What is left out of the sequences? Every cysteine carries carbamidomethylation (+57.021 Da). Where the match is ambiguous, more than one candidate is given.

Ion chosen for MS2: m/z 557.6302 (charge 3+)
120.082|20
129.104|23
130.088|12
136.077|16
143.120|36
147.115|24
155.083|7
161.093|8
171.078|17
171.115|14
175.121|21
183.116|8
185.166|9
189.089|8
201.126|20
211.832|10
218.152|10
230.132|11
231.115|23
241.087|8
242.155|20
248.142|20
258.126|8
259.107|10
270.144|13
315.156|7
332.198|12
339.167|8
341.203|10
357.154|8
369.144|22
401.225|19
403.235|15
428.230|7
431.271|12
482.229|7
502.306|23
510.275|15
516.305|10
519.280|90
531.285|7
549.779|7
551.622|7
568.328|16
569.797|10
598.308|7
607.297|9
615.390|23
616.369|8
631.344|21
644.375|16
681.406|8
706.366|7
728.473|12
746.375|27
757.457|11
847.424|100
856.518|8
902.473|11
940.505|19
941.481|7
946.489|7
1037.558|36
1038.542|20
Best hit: QFGISTPGSDLHVNAK, 90%
Mods: none
Calculated monoisotopic mass: 1669.8424 Da
Explained intensity: 36%
Species: Homo sapiens
Peak assignments: immonium F (120.082), y1-H2O (129.104), y1-NH3 (130.088), y1 (147.115), y2-NH3 (201.126), y2 (218.152), a2 (248.142), b2-H2O (258.126), b2-NH3 (259.107), y3 (332.198), b4-H2O (428.230), y4 (431.271), y10-H2O++ (510.275), y10++ (519.280), precursor-H2O+++ (551.622), y5 (568.328), y11++ (569.797), y6 (681.406), y9 (940.505), y10 (1037.558)

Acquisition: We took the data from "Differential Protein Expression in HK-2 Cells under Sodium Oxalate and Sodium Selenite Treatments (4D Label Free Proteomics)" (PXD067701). Sample source (organism): Homo sapiens. Experimental condition: strain: HK-2; material: cells; treatment: sodium oxalate. Digested with trypsin. Peptides were fragmented with HCD and the spectra were recorded on Q Exactive.